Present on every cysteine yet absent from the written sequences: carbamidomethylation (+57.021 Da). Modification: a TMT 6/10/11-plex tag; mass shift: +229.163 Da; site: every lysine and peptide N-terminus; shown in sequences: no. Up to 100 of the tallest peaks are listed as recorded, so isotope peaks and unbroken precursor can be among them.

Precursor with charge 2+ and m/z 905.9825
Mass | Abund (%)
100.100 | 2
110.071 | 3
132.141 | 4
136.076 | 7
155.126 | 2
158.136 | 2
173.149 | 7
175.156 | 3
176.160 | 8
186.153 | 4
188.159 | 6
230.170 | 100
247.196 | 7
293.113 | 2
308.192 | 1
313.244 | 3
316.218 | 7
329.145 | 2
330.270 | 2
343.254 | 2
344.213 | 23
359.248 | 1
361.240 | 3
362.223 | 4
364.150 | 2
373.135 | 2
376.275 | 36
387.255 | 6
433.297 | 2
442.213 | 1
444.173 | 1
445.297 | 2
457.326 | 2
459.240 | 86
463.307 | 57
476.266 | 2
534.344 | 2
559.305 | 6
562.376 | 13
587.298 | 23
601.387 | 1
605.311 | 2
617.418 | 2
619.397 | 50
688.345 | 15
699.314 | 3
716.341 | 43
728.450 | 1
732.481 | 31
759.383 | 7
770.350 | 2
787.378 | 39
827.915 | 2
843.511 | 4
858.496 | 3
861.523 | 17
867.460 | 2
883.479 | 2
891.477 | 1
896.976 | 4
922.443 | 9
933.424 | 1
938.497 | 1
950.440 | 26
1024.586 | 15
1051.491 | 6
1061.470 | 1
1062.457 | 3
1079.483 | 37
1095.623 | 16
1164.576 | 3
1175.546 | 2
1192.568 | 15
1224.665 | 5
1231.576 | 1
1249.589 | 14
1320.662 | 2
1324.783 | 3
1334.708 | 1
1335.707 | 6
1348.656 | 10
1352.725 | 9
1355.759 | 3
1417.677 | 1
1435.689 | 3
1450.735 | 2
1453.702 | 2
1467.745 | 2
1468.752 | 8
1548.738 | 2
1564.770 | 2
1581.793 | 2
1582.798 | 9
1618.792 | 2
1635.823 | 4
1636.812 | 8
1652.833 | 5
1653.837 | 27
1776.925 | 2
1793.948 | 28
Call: NDQEAYELGVSK
Assignment confidence: high, 99%
Precursor error: -0.5 ppm | Cleavages seen: 11 of 11 | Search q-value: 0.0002 | Measured neutral mass: 1809.950 Da | Order not fixed by the main ion series: none
Assigned peaks:
136.076,imm(Y)
230.170,whole tag
293.113,internal YE
316.218,a1+
329.145,internal QEA
344.213,b1+
359.248,y1-NH3+
364.150,internal EAY
373.135,internal DQE
376.275,y1+
442.213,b2-NH3+
444.173,internal DQEA
445.297,y2-H2O+
459.240,b2+
463.307,y2+
559.305,a3+
562.376,y3+
587.298,b3+
601.387,y4-H2O+
619.397,y4+
688.345,a4+
699.314,b4-NH3+
716.341,b4+
732.481,y5+
759.383,a5+
770.350,b5-NH3+
787.378,b5+
843.511,y6-H2O+
861.523,y6+
896.976,parent-H2O++
922.443,a6+
950.440,b6+
1024.586,y7+
1051.491,a7+
1061.470,b7-H2O+
1062.457,b7-NH3+
1079.483,b7+
1095.623,y8+
1164.576,a8+
1175.546,b8-NH3+
1192.568,b8+
1224.665,y9+
1231.576,b9-H2O+
1249.589,b9+
1320.662,a10+
1334.708,y10-H2O+
1335.707,y10-NH3+
1348.656,b10+
1352.725,y10+
1417.677,b11-H2O+
1435.689,b11+
1450.735,y11-NH3+
1467.745,y11+

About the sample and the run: Sample origin: Staphylococcus aureus. Sample conditions: tmt mix: ticagrelor doses and temperatures (2D thermal proteome profiling). The peptides result from digestion with trypsin. Spectra from Q Exactive.